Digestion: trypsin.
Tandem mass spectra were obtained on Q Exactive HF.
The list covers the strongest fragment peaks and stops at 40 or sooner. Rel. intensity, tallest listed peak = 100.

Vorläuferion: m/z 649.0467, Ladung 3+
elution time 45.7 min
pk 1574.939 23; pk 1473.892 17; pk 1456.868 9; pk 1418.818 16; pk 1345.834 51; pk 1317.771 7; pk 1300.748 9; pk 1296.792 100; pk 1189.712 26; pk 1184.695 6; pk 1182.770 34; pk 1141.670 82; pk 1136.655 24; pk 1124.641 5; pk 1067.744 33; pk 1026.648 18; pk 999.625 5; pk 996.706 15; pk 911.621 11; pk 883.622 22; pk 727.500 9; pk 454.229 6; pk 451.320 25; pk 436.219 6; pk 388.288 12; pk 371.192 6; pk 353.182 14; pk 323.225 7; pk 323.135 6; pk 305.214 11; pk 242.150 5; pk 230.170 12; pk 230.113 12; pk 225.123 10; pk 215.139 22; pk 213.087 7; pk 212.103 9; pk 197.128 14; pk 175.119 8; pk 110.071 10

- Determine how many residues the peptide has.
  11 residues in total.

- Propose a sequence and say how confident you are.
  ELQTQYDALK[TMTpro]K[TMTpro] (confident)

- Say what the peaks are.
  1345.834 (y6), 1182.770 (y5), 1067.744 (y4), 451.320 (y1), 1574.939 (y8), 215.139 (a2), 883.622 (y2), 1473.892 (y7), 996.706 (y3), 353.182 (b3-H2O), 305.214 (tag ion), 225.123 (b2-H2O), 1456.868 (y7-NH3), 454.229 (b4-H2O), 371.192 (b3)